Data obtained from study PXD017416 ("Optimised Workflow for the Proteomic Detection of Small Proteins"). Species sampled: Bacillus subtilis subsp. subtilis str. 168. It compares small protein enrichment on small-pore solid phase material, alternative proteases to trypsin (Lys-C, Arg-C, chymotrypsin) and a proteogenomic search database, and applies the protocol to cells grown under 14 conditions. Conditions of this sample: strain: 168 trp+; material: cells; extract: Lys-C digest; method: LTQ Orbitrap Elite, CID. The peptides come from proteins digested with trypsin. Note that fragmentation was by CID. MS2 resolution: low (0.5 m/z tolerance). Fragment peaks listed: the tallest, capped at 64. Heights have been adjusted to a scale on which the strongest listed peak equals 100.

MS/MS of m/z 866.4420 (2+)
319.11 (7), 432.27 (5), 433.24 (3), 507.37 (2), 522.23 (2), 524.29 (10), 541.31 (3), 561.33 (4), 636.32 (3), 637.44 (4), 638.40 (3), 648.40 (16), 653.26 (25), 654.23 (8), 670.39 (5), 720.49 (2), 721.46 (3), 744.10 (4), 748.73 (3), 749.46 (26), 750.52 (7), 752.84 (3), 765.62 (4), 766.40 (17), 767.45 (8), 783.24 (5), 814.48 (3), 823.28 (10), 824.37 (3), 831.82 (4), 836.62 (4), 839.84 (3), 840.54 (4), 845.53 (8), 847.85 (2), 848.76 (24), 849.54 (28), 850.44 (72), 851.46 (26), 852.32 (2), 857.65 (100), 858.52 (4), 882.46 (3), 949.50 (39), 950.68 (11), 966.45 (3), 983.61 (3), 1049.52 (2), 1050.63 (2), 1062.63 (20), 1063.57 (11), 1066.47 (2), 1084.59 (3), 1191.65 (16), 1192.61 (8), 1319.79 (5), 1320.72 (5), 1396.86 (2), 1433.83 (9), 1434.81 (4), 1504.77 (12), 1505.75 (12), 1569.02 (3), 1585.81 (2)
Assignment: QVANQELVTTSELGDK
Probability: 0.99
Lower-ranked matches: none
Modifications: none
Formula: C72H122N20O29
Matched intensity: 78%
Cleavages seen: 12 of 15
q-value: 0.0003
Protein: Uncharacterized protein YpuA (ypuA, P31847)
Residues the ladder does not order: Q1-V2, G14-K16
Peaks accounted for: 857.65 (parent-18^2+) | 850.44 (y8) | 949.50 (y9) | 851.46 (y8 isotope) | 749.46 (y7) | 653.26 (b6-17) | 1062.63 (y10) | 766.40 (b7-17) | 1191.65 (y11) | 648.40 (y6) | 1504.77 (y14) | 1505.75 (y14 isotope) | 1063.57 (y10 isotope) | 950.68 (y9 isotope) | 524.29 (b5-17) | 1433.83 (y13) | 1192.61 (y11 isotope) | 767.45 (b7-17 isotope) | 654.23 (b6-17 isotope) | 319.11 (y3) | 750.52 (y7 isotope) | 432.27 (y4) | 1319.79 (y12) | 1320.72 (y12 isotope) | 670.39 (b6) | 561.33 (y5) | 1434.81 (y13 isotope) | 752.84 (y14^2+) | 983.61 (b9) | 966.45 (b9-17) | 882.46 (b8) | 1084.59 (b10) | 541.31 (b5) | 1396.86 (b13-17)